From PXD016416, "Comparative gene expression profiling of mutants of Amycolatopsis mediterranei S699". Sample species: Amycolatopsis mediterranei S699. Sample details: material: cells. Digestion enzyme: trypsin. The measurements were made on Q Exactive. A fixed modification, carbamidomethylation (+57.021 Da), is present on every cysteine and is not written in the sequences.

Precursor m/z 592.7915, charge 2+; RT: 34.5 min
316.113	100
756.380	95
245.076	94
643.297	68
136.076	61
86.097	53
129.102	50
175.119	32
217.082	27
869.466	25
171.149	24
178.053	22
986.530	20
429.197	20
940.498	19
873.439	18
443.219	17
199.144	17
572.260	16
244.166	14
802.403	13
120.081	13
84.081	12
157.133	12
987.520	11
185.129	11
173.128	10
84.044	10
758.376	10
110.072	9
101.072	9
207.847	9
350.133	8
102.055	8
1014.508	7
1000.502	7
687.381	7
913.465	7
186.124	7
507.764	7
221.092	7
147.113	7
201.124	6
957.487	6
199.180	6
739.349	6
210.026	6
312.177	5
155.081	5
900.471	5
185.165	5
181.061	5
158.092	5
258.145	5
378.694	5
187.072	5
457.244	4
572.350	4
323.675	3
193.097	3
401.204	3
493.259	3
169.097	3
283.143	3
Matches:
1. DEAIIAEMHR 0.99
Mods: none
Formula: C49H81N15O17S
Monoisotopic mass: 1183.5656 Da
Bond coverage: 8 of 9
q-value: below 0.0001
Protein: Methyltransferase (RAM_16485, A0A9R0NWE2)
Neutral mass: 1183.568 Da
Peak labels:
b3: 316.113
y6: 756.380
b2: 245.076
y5: 643.297
imm(L/I): 86.097
y1: 175.119
a2: 217.082
y7: 869.466
b4: 429.197
y8: 940.498
y3: 443.219
y4: 572.260
internal AI-28: 157.133
internal AI: 185.129
imm(E-18): 84.044
imm(H): 110.072
imm(E): 102.055
y6-17: 739.349
y2: 312.177
y1-17: 158.092
y6(2+): 378.694
a4: 401.204